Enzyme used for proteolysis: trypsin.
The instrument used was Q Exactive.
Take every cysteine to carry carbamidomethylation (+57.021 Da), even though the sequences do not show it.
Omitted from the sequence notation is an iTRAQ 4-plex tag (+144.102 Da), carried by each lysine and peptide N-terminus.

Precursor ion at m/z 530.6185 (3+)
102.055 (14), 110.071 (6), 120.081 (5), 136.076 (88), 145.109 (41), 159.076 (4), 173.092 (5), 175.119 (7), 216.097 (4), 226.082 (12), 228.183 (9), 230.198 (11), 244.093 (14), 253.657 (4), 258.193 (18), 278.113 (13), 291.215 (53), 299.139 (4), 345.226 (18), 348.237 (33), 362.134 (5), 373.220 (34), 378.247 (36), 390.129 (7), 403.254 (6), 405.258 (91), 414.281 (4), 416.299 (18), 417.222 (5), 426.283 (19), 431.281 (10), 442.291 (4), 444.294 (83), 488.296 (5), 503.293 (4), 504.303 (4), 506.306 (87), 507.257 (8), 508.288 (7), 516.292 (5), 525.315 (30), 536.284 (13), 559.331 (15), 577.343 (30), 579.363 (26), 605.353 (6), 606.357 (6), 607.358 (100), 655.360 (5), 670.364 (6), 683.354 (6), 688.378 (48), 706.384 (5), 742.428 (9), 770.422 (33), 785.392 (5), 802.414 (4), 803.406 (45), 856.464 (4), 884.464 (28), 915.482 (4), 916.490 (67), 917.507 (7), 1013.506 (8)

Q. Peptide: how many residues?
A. 12 residues in total.

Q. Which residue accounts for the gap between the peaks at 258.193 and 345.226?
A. The separation is 87.033, consistent with serine (S) at residue mass 87.032.

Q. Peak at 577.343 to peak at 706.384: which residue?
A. Observed difference: 129.041. Matching residue: glutamate (E). Residue mass: 129.043.

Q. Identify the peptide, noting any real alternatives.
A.
* ISVYYNEATGGK (prob. 99%)

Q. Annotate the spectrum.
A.
102.055,Imm-E
136.076,Imm-Y
145.109,intact tag
159.076,int TG
173.092,int AT
216.097,int TGG
226.082,int NE-H2O
230.198,a(1)
244.093,int NE
253.657,y(4) 2+
258.193,b(1)
278.113,int YN
291.215,y(1)
345.226,b(2)
348.237,y(2)
405.258,y(3)
416.299,a(3)
426.283,b(3)-H2O
444.294,b(3)
488.296,y(4)-H2O
506.306,y(4)
559.331,y(5)-H2O
577.343,y(5)
579.363,a(4)
607.358,b(4)
688.378,y(6)-H2O
706.384,y(6)
742.428,a(5)
770.422,b(5)
802.414,y(7)-H2O
803.406,y(7)-NH3
856.464,a(6)
884.464,b(6)
1013.506,b(7)

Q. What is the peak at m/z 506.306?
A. Assignment for m/z 506.306: y(4), i.e. the last 4 residues (TGGK), charge 1+.